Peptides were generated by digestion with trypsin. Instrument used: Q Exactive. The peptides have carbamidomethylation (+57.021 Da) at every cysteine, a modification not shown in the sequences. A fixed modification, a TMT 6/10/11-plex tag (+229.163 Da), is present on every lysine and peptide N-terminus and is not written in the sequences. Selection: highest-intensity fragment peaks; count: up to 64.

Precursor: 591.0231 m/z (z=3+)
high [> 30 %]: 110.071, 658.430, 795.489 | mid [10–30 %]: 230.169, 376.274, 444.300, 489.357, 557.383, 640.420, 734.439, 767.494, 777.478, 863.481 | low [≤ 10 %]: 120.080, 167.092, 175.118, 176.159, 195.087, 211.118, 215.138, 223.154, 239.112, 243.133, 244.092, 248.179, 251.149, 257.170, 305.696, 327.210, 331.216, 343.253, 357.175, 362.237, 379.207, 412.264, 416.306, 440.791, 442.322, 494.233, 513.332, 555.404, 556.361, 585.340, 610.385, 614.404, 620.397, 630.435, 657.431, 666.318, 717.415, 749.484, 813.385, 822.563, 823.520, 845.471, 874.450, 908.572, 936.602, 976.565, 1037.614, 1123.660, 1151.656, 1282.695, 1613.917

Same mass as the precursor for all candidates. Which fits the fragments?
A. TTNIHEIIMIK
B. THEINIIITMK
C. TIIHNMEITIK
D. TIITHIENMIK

D = TIITHIENMIK. Matched b and y ions stand at 6 for A, 2 for B, 6 for C and 15 for D.

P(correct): 0.99
Peak labels:
110.071	imm H
211.118	int TH-CO
215.138	int IT
223.154	int HI-CO
230.169	cleaved tag
239.112	int TH
243.133	int IE
244.092	int EN
251.149	int HI
331.216	b1
357.175	int IEN
376.274	y1
416.306	a2
444.300	b2
489.357	y2
494.233	int HIEN
557.383	b3
585.340	parent-NH3^3
620.397	y3
630.435	a4
640.420	b4-H2O
658.430	b4
717.415	y4-NH3
734.439	y4
767.494	a5
777.478	b5-H2O
795.489	b5
845.471	y5-H2O
863.481	y5
908.572	b6
976.565	y6
1037.614	b7
1123.660	a8
1151.656	b8
1282.695	b9